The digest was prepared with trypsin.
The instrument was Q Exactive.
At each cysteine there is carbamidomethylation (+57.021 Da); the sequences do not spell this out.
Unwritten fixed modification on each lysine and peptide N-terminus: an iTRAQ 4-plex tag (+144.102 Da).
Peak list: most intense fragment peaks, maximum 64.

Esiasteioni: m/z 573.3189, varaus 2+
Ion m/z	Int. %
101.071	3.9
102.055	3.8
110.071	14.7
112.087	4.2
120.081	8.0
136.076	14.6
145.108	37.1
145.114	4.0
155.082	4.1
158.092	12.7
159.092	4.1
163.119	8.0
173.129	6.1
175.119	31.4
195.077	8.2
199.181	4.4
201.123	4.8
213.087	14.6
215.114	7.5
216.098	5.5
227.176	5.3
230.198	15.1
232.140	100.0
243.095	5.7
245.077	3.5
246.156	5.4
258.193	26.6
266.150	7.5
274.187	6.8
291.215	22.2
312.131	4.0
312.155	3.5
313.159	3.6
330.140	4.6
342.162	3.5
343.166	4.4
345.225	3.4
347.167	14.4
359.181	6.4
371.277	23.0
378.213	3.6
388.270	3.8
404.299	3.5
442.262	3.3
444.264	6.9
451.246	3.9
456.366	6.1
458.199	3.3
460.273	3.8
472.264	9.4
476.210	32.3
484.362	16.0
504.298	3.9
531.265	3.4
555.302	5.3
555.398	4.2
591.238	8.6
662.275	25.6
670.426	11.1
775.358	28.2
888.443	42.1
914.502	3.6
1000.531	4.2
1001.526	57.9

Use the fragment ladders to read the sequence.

Since the precursor at m/z 573.3189 has charge 2+, its neutral mass is 1144.623 Da.

y ions in order from the C-terminus, measured from water plus a proton (19.018):
y1 175.119: +156.101 = R
y2 232.140: +57.021 = G
y3 347.167: +115.027 = tentatively D
y4 476.210: +129.043 = E
y5 591.238: +115.028 = D
y6 662.275: +71.037 = A
y7 775.358: +113.083 = L/I
y8 888.443: +113.085 = L/I
From the last y ion up to MH+: 257.19 = L/I with the terminal +144.10

b ladder from the N-terminus, baseline proton = 1.007:
b1 258.193: +257.186 = L/I with the terminal +144.10
b2 371.277: +113.084 = L/I
b3 484.362: +113.085 = L/I
b4 555.398: +71.036 = A
b5 670.426: +115.028 = D
b7 914.502: +244.076 = a gap consistent with D + E, or M(+15.99) + P
Whole peptide (MH+, less water) minus the last b ion: 213.12 = a gap consistent with G + R, or N + V

Reading, N- to C-terminus: LLLADE<115.027>GR (unresolved stretches are given as masses). Leu and Ile weigh the same, so both are written L.

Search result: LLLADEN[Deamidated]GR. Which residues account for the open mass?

N[Deamidated] weighs 115.027, for the gap of 115.027.
Calculated mass 1144.621 Da; observed 1144.623 Da.

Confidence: firm, 99%
Assignments:
* 102.055 = imm. E
* 112.087 = imm. R-NH3
* 145.108 = whole tag
* 158.092 = y(1)-NH3
* 175.119 = y(1)
* 199.181 = int. LL-CO
* 215.114 = y(2)-NH3
* 227.176 = int. LL
* 230.198 = a(1)
* 232.140 = y(2)
* 245.077 = int. DE
* 258.193 = b(1)
* 330.140 = y(3)-NH3
* 347.167 = y(3)
* 371.277 = b(2)
* 456.366 = a(3)
* 458.199 = y(4)-H2O
* 476.210 = y(4)
* 484.362 = b(3)
* 555.398 = b(4)
* 591.238 = y(5)
* 662.275 = y(6)
* 670.426 = b(5)
* 775.358 = y(7)
* 888.443 = y(8)
* 914.502 = b(7)